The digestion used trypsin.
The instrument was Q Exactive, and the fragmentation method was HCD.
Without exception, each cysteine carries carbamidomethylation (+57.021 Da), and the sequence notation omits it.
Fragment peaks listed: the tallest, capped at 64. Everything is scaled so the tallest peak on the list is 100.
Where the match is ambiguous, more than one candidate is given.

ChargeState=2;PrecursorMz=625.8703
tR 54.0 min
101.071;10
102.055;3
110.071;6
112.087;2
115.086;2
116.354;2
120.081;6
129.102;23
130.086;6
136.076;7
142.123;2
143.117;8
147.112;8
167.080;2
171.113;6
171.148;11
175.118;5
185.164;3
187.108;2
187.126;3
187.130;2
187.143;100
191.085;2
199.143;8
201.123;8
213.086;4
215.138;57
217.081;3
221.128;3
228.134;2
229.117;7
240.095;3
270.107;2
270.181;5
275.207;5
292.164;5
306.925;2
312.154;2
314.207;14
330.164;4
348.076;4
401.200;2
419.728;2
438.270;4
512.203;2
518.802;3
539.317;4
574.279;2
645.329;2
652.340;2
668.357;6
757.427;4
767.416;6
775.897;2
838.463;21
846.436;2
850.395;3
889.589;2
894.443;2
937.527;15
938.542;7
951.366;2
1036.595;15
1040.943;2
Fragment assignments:
147.112 → y1
275.207 → y2
438.270 → y3
539.317 → y4
668.357 → y5
767.416 → y6
838.463 → y7
937.527 → y8
1036.595 → y9
518.802 → y9²⁺
215.138 → b2
314.207 → b3
129.102 → y1-H2O
130.086 → y1-NH3
187.143 → a2
143.117 → int(VA-CO)
171.113 → int(VA)
171.148 → int(VV-CO)
199.143 → int(VV)
201.123 → int(VE-CO)
229.117 → int(VE)
270.181 → int(VVA)
292.164 → int(YK)
312.154 → int(VET-H2O)
330.164 → int(VET)
401.200 → int(AVET)
102.055 → Imm-E
136.076 → Imm-Y
Sequences that fit: {"TIVVAVETYKK": "very high, 99%"}
Formula: C58H99N13O17
Theoretical neutral mass: 1249.7282 Da
Mass error: -1.7 ppm
Share of listed intensity explained: 78%
Backbone bonds with an ion: 9 of 10
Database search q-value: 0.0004
Stretches of unproven order: T1-I2